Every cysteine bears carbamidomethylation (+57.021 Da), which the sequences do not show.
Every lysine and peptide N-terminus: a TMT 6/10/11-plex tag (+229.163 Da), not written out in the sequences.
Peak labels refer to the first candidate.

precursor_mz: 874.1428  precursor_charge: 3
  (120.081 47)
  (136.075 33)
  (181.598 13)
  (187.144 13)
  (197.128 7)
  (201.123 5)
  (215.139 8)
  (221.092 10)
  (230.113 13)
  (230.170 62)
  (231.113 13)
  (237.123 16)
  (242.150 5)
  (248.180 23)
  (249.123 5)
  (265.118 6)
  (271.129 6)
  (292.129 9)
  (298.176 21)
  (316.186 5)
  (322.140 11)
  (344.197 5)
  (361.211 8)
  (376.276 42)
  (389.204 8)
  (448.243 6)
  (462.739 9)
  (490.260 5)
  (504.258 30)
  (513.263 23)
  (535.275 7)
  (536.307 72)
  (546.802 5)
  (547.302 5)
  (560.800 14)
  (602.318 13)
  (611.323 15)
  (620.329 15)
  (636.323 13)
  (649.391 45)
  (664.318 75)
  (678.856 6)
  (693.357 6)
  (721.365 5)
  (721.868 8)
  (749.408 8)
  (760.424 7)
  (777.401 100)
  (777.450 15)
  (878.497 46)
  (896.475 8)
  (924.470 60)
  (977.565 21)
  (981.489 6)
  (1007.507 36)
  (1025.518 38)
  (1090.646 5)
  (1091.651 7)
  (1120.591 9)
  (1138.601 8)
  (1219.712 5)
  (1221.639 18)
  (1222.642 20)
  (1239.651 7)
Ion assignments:
* 376.276 = y1 +K
* 536.307 = y2 +C
* 649.391 = y3 +L
* 777.450 = y4 +Q
* 878.497 = y5 +T
* 977.565 = y6 +V
* 1090.646 = y7 +L
* 361.211 = b1 +M
* 448.243 = b2 +S
* 535.275 = b3 +S
* 664.318 = b4 +E
* 777.401 = b5 +L
* 924.470 = b6 +F
* 1025.518 = b7 +T
* 1138.601 = b8 +L
* 1239.651 = b9 +T
* 760.424 = y4-17
* 1007.507 = b7-18
* 1120.591 = b8-18
* 1221.639 = b9-18
* 636.323 = a4
* 749.408 = a5
* 896.475 = a6
* 187.144 = int(TL-28)
* 197.128 = int(TL-18)
* 201.123 = int(VT)
* 215.139 = int(TL)
* 221.092 = int(YG)
* 230.113 = int(TQ)
* 231.113 = int(FT-18)
* 237.123 = int(TY-28)
* 242.150 = int(QL)
* 249.123 = int(FT)
* 265.118 = int(TY)
* 292.129 = int(YGA)
* 298.176 = int(TLT-18)
* 316.186 = int(TLT)
* 322.140 = int(TYG)
* 120.081 = imm(F)
* 136.075 = imm(Y)
* 230.170 = tag ion
* 1091.651 = y7 13C
* 1222.642 = b9-18 13C
Putative peptide: MSSELFTLTYGALVTQLCK
Posterior probability: 0.99
Not ruled out: none
Molecular formula: C112[13C]8H196N24[15N]2O34S2; Mass error: +0.3 ppm; Matched intensity: 81%; Cleavages seen: 16 of 18; Source protein: Trafficking protein particle complex subunit 3 (Trappc3, Q5U1Z2); Taxon: Rattus norvegicus; Residues whose order the peaks leave open: Y10-A12

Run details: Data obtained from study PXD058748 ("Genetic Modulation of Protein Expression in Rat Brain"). Taxon: Rattus norvegicus. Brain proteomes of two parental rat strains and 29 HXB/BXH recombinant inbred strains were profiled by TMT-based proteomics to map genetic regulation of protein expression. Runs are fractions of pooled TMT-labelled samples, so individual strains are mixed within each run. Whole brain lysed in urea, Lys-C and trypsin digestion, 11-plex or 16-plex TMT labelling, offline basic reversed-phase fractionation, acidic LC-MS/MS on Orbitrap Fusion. Sample details: material: whole brain. For digestion, trypsin was used. Fragmentation by HCD; spectra measured on Orbitrap Fusion.